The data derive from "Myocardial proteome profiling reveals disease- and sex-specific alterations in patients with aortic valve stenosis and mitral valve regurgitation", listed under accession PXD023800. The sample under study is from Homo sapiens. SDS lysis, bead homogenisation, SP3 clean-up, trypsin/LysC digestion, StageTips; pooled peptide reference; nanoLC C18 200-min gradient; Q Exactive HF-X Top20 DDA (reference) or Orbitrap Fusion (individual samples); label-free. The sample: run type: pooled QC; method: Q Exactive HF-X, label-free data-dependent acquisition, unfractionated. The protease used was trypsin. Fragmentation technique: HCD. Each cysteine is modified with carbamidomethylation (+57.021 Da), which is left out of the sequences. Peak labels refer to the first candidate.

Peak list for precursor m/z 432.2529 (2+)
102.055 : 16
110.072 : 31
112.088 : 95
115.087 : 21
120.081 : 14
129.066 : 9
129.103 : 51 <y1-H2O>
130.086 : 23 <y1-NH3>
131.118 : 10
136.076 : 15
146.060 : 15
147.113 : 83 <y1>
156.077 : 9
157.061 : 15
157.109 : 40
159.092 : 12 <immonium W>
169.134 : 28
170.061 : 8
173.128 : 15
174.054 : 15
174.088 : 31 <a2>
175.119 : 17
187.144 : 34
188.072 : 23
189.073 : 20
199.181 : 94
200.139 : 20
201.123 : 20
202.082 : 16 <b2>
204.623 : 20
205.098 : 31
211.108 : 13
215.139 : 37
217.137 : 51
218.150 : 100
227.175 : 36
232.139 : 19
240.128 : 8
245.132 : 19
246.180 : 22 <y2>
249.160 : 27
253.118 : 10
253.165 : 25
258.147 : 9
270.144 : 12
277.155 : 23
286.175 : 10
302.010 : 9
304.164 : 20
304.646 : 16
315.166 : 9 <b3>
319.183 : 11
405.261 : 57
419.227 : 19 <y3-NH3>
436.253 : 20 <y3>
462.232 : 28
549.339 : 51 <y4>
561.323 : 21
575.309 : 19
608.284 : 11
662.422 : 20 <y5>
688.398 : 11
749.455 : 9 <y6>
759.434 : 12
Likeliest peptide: NSLLW(kyn)VK
Reliability: tentative, 45%
Alternative assignments: NSILW(kyn)VK (tentative, 45%)
Precursor neutral mass: 862.491 Da